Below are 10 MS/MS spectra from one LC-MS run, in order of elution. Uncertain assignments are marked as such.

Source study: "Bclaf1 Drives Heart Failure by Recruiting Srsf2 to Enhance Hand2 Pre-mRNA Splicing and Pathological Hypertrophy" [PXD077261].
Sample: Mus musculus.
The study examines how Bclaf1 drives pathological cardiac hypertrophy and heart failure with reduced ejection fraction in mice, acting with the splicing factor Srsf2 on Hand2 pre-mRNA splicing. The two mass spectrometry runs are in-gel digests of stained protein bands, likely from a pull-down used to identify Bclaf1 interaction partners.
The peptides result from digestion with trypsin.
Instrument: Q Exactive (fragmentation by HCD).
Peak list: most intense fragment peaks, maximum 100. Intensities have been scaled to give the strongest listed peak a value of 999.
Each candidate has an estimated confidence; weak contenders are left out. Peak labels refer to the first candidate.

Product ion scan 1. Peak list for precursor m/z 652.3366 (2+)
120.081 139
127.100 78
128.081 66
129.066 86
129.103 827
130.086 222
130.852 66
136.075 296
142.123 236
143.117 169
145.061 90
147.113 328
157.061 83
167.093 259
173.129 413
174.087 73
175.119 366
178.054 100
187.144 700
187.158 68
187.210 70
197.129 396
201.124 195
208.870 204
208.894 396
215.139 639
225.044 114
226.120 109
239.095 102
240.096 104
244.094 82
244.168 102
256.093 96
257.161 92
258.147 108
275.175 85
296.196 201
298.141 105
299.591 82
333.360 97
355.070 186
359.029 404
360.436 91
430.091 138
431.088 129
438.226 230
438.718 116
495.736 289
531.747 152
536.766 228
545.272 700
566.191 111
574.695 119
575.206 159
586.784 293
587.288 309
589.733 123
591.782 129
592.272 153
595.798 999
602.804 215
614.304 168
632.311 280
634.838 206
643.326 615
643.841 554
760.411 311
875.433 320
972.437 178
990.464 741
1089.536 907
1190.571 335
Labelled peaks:
147.113: y1 +K
275.175: y2 +Q
632.311: y4 +H[Carbamidomethyl]Y
760.411: y5 +K
875.433: y6 +D
438.226: y6^2
990.464: y7 +D
495.736: y7^2
1089.536: y8 +V
545.272: y8^2
1190.571: y9 +T
595.798: y9^2
215.139: b2 +IT
129.103: y1-18
130.086: y1-17
257.161: y2-18
258.147: y2-17
614.304: y4-18
972.437: y7-18
536.766: y8-17^2
586.784: y9-18^2
587.288: y9-17^2
197.129: b2-18
296.196: b3-18
187.144: a2
643.326: prec-18^2
173.129: internal TV-28
201.124: internal TV
136.075: Y immonium
Shortlist:
  ITVDDKH[Carbamidomethyl]YQK (75%)

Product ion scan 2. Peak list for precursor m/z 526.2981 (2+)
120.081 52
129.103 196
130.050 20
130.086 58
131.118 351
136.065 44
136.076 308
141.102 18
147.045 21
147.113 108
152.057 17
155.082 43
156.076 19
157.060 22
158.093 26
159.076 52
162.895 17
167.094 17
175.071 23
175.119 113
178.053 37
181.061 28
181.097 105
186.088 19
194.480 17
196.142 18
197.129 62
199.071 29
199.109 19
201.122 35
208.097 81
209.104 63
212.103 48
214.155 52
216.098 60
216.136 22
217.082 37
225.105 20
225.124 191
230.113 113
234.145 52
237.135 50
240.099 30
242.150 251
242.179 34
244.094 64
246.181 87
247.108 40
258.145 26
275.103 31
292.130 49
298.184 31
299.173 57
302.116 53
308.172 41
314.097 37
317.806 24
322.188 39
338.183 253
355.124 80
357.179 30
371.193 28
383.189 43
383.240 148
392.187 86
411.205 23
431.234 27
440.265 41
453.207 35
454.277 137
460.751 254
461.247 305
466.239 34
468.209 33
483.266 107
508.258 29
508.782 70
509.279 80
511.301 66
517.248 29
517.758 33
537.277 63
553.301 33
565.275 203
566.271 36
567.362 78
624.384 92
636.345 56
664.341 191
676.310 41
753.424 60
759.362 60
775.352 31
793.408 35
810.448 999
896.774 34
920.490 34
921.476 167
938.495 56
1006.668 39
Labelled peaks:
147.113: y1 +K
246.181: y2 +V
383.240: y3 +H
454.277: y4 +A
567.362: y5 +I
753.424: y6 +E[Carbamidomethyl]
810.448: y7 +G
242.150: b2 +LQ
299.173: b3 +G
129.103: y1-18
130.086: y1-17
920.490: y8-18
921.476: y8-17
460.751: y8-18^2
461.247: y8-17^2
225.124: b2-17
468.209: b4-17
214.155: a2
308.172: internal AHV
322.188: internal IAH
357.179: internal GE[Carbamidomethyl]I
371.193: internal E[Carbamidomethyl]IA
Shortlist:
  LQGE[Carbamidomethyl]IAHVK (65%)
  LQGEIAH[Carbamidomethyl]VK (5%)
Localization is not certain.

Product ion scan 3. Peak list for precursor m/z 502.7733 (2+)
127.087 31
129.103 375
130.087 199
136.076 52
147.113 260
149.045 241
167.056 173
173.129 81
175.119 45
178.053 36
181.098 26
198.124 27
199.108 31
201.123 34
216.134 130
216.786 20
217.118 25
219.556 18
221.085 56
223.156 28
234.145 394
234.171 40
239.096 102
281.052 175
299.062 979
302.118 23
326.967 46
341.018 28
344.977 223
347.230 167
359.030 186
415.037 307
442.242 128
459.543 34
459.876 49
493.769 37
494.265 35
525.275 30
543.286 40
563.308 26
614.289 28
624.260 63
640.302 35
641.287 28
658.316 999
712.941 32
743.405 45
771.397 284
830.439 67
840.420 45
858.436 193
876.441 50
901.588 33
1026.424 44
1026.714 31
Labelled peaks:
147.113: y1 +K
234.145: y2 +S
347.230: y3 +L
563.308: y5 +TD
442.242: b3 +[Carbamidomethyl]-RID
543.286: b4 +T
658.316: b5 +D
771.397: b6 +L
858.436: b7 +S
129.103: y1-18
130.087: y1-17
216.134: y2-18
217.118: y2-17
525.275: b4-18
640.302: b5-18
641.287: b5-17
840.420: b7-18
743.405: a6
830.439: a7
493.769: prec-18^2
494.265: prec-17^2
173.129: internal LS-28
201.123: internal LS
Shortlist:
  [Carbamidomethyl]-RIDTDLSK (60%)
  RID[Carbamidomethyl]TDLSK (15%)
Localization is not certain.

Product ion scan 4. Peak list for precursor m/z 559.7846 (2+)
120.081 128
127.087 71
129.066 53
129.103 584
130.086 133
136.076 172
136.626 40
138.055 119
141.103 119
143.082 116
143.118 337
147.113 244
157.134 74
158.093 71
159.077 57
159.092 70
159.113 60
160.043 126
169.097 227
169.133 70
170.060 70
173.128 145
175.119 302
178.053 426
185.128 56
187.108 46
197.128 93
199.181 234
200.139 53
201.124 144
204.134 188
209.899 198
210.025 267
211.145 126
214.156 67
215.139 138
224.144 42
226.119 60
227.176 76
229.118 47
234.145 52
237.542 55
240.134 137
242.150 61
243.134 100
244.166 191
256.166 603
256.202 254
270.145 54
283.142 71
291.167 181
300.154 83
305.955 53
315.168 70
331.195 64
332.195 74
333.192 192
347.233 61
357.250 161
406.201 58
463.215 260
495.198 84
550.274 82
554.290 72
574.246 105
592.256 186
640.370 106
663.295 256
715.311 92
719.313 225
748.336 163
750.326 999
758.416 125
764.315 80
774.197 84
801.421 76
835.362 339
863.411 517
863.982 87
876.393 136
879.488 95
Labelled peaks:
147.113: y1 +K
234.145: y2 +S
463.215: y4 +GD[Carbamidomethyl]
592.256: y5 +E
663.295: y6 +A
750.326: y7 +S
863.411: y8 +I
143.082: b2 +AA
256.166: b3 +I
129.103: y1-18
130.086: y1-17
574.246: y5-18
Shortlist:
  AAIISAEGD[Carbamidomethyl]SK (65%)

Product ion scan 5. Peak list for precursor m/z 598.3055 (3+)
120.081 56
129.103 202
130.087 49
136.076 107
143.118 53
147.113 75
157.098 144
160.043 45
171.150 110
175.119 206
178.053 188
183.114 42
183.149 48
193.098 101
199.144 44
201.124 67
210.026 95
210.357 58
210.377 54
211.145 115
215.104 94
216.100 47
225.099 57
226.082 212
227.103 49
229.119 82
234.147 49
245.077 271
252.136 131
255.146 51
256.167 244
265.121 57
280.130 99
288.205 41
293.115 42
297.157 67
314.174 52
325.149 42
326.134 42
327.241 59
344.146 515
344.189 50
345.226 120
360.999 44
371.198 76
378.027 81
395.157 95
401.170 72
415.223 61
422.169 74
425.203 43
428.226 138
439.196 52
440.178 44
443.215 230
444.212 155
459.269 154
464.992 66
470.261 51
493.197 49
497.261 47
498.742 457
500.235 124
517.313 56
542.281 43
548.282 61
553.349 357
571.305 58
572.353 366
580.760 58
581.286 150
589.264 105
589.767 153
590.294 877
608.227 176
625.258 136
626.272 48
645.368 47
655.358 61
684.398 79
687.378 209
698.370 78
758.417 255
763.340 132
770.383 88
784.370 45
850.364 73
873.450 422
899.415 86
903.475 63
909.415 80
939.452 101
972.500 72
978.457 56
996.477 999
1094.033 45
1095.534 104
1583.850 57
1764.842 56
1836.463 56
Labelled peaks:
147.113: y1 +K
234.147: y2 +S
428.226: y3 +H[Carbamidomethyl]
655.358: y5 +QV
770.383: y6 +D
899.415: y7 +E
996.477: y8 +P
498.742: y8^2
1095.534: y9 +V
548.282: y9^2
157.098: b2 +VG
256.167: b3 +V
470.261: b5 +VD
698.370: b7 +EV
130.087: y1-17
255.146: y4-18^2
978.457: y8-18
581.286: b6-18
129.103: a2
314.174: internal VVD
326.134: internal VDE-18
344.146: internal VDE
443.215: internal VVDE
763.340: internal PEDQVH[Carbamidomethyl]
Shortlist:
  VGVVDEVVPEDQVH[Carbamidomethyl]SK (75%)

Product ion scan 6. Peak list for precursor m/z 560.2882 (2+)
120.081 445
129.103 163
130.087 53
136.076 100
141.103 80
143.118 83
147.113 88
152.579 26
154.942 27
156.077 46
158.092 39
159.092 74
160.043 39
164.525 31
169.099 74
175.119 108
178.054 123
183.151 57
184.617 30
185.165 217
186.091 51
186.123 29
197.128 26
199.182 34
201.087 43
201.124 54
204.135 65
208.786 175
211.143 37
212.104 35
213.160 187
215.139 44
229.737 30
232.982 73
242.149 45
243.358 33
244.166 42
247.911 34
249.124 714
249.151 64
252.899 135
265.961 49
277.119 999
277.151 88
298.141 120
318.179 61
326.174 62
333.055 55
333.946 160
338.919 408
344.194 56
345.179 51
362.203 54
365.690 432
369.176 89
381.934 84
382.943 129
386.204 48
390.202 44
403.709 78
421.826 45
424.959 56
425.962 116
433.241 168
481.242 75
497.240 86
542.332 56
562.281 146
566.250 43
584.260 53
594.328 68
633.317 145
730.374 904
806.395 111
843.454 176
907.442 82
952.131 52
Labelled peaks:
147.113: y1 +K
362.203: y3 +QS
433.241: y4 +A
562.281: y5 +E
633.317: y6 +A
730.374: y7 +P
365.690: y7^2
843.454: y8 +L
277.119: b2 +FE
390.202: b3 +L
129.103: y1-18
130.087: y1-17
344.194: y3-18
345.179: y3-17
249.124: a2
141.103: internal PA-28
169.099: internal PA
183.151: internal LP-28
201.087: internal AE
211.143: internal LP
298.141: internal PAE
369.176: internal PAEA
120.081: F immonium
Shortlist:
  FELPAEAQSK (99%)
Calculated monoisotopic mass: 1118.5608 Da; Protein match: Pyruvate dehydrogenase E1 component subunit beta, mitochondrial (Pdhb, Q9D051); Location: 210-219; Order taken from the database: F1-E2, Q8-S9

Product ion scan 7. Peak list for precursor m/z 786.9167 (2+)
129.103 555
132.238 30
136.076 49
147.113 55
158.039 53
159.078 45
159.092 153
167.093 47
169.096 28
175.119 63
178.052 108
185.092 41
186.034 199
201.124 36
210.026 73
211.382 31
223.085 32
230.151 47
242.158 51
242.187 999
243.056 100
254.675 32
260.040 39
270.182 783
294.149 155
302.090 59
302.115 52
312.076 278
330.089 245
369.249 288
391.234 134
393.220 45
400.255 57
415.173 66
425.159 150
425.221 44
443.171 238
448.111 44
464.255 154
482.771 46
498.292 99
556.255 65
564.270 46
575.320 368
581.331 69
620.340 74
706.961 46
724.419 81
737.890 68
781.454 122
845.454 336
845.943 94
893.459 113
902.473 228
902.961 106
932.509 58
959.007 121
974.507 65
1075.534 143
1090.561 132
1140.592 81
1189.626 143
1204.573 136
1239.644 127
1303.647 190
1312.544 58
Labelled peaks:
147.113: y1 +K
294.149: y2 +M[Oxidation]
393.220: y3 +V
464.255: y4 +A
620.340: y6 +GV
845.454: y9 +GPA
974.507: y10 +E
1075.534: y11 +T
1204.573: y12 +E
1303.647: y13 +V
270.182: b2 +[Carbamidomethyl]-VL
369.249: b3 +V
498.292: b4 +E
230.151: y2-64
400.255: y4-64
781.454: y9-64
1140.592: y12-64
581.331: b5-18
129.103: a1
242.187: a2
169.096: internal PA
Shortlist:
  [Carbamidomethyl]-VLVETEGPAGVAVM[Oxidation]K (65%)

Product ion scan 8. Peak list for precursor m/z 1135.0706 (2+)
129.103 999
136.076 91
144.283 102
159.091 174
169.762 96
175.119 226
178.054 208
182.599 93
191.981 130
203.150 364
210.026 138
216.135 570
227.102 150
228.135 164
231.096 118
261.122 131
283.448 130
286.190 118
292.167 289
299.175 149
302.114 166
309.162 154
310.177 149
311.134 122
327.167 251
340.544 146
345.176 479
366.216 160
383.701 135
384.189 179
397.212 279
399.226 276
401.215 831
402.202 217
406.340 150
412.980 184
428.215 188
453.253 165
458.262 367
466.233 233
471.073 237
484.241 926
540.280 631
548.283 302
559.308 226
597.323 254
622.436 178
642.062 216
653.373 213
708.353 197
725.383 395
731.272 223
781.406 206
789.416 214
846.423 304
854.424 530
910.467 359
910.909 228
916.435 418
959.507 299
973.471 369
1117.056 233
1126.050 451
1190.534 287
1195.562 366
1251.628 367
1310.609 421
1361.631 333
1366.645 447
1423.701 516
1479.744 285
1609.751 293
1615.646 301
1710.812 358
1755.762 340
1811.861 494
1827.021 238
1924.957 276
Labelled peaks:
310.177: y2 +YK
397.212: y3 +S
484.241: y4 +S
597.323: y5 +I
725.383: y6 +Q
854.424: y7 +E
1310.609: y11
1423.701: y12 +I
1609.751: y13 +E[Carbamidomethyl]
1710.812: y14 +T
1811.861: y15 +T
1924.957: y16 +L
216.135: b2 +SK
345.176: b3 +E
458.262: b4 +L
559.308: b5 +T
846.423: b7 +TE[Carbamidomethyl]
959.507: b8 +I
708.353: b12^2
129.103: y1-18
292.167: y2-18
466.233: y4-18
327.167: b3-18
1126.050: prec-18^2
136.076: Y immonium
Shortlist:
  SKELTTE[Carbamidomethyl]IDNNIEQISSYK (90%)
Calculated monoisotopic mass: 2268.1121 Da; Protein match: Keratin, type I cytoskeletal 10 (KRT10, P13645); Location: 344-362; Order taken from the database: S1-K2, D9-I12, Y18-K19

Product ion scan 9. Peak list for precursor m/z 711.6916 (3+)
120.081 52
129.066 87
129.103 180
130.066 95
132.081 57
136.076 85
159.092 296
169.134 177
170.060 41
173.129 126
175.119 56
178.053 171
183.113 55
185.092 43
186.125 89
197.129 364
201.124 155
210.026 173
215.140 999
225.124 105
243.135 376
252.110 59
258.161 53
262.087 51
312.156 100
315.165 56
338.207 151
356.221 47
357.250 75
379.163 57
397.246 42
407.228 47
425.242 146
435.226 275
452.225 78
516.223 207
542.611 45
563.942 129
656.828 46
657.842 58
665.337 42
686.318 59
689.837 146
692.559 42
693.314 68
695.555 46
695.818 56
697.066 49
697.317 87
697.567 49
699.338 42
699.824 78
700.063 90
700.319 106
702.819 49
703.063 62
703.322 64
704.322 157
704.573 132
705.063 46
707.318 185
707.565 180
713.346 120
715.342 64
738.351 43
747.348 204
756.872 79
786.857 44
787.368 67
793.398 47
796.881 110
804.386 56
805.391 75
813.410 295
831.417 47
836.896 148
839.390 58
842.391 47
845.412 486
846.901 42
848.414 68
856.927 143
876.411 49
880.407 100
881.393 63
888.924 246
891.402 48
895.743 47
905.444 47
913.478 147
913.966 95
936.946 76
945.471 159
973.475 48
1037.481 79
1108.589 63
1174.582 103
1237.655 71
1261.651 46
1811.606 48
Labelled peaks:
379.163: y3 +NM[Oxidation]V
516.223: y4 +H
1037.481: y8
689.837: y11^2 +IID
747.348: y12^2 +D
796.881: y13^2 +V
845.412: y14^2 +P
888.924: y15^2 +S
945.471: y16^2 +L
243.135: b2 +EI
356.221: b3 +L
201.124: y2-64
315.165: y3-64
452.225: y4-64
973.475: y8-64
657.842: y11-64^2
738.351: y12-18^2
813.410: y14-64^2
836.896: y14-17^2
856.927: y15-64^2
880.407: y15-17^2
936.946: y16-17^2
225.124: b2-18
338.207: b3-18
425.242: b4-18
215.140: a2
312.156: internal PVD
397.246: internal LSPV
Shortlist:
  EILSPVDIIDRNNHHNM[Oxidation]V picked at isotope +1 (99%)
Calculated monoisotopic mass: 2131.0480 Da; Protein match: Phospholipid phosphatase 3 (Plpp3, Q99JY8); Location: 295-312; Order taken from the database: E1-I2, I8-D10, R11-H14, N16-V18

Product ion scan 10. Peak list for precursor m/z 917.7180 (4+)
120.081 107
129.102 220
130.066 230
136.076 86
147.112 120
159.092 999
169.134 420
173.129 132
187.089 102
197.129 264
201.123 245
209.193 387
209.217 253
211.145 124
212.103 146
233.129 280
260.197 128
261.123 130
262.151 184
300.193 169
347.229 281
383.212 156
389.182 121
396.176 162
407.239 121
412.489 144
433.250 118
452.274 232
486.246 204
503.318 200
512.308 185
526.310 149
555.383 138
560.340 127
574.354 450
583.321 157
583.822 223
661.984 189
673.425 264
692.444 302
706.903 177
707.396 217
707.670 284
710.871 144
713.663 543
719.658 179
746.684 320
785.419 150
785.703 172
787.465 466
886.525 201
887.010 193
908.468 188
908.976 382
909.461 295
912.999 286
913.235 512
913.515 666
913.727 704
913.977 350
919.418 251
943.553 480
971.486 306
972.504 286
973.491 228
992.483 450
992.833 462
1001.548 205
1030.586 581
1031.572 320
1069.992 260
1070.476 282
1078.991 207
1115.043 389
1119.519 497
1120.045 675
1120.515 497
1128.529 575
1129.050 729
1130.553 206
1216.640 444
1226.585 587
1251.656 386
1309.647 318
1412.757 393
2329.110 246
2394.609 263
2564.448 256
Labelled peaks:
147.112: y1 +K
260.197: y2 +L
347.229: y3 +S
503.318: y5 +GV
574.354: y6 +A
673.425: y7 +V
787.465: y8 +N
886.525: y9 +V
943.553: y10 +G
1030.586: y11 +S
706.903: y14^2 +PVW
407.239: b4
1078.991: b20^2
719.658: b20^3
1128.529: b21^2 +V
1226.585: b23^2 +PV
129.102: y1-18
1216.640: y24-18^2
1309.647: y25-18^2
1069.992: b20-18^2
1119.519: b21-18^2
300.193: internal VSL
159.092: W immonium
Shortlist:
  LGVHALSC[Carbamidomethyl]HGWVLGEH[Carbamidomethyl]GDSSVPVWSGVNVAGVSLK (10%)
  LGVHALSC[Carbamidomethyl]H[Carbamidomethyl]GWVLGEHGDSSVPVWSGVNVAGVSLK (10%)
  LGVHALSC[Carbamidomethyl]HGWVLGE[Carbamidomethyl]HGDSSVPVWSGVNVAGVSLK (5%)
  LGVHALSC[Carbamidomethyl]HGWVLGEHGD[Carbamidomethyl]SSVPVWSGVNVAGVSLK (5%)
Localization is not certain.